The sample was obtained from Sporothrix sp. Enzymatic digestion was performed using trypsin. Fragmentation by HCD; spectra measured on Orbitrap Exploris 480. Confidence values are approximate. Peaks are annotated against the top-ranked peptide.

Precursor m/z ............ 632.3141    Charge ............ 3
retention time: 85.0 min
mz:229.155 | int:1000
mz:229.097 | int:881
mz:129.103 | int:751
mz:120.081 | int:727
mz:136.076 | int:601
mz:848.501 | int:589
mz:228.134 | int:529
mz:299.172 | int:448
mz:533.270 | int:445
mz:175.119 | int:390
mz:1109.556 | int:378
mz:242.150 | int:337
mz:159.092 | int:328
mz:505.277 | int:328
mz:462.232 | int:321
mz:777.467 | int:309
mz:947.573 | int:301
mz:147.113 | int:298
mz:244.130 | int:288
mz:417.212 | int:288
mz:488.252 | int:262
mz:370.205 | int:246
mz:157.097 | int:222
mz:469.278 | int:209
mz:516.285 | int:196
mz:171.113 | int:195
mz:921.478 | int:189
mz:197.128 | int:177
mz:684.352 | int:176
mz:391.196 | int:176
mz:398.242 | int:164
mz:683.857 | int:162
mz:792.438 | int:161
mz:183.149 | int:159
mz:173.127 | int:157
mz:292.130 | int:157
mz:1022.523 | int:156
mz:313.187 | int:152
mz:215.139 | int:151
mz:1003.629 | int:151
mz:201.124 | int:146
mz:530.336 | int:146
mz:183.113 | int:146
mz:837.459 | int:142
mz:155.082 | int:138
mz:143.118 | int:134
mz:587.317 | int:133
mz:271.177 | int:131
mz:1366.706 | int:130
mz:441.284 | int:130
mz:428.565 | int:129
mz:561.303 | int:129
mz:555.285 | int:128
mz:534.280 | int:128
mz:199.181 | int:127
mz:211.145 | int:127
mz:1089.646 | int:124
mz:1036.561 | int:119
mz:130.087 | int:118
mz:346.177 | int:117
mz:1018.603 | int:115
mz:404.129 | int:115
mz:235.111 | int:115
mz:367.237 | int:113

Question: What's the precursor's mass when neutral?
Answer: Mass (neutral) 1893.920 Da, computed as (m/z − 1.00728) × 3.

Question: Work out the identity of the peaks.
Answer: 120.081 imm(F); 159.092 imm(W); 175.119 y1; 228.134 b2; 391.196 int(FDK); 530.336 y4; 555.285 y9^2; 683.857 y12^2; 684.352 y12^2 13C; 792.438 y6; 921.478 y7; 1022.523 y8; 1109.556 y9; 1366.706 y12

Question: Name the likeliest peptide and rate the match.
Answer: INDWGSISTEFDKLNR - 99%

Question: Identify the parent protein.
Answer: Eukaryotic translation initiation factor 3 subunit C (NIP1, A0ABP0CQI9, Sporothrix eucalyptigena), residues 114 to 129.

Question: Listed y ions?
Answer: y1, y4, y6, y7, y8, y9 and y12.

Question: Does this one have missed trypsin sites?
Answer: 1 found, after K13.

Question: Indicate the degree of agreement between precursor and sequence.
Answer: Error -0.9 ppm vs. calculated m/z 632.3146.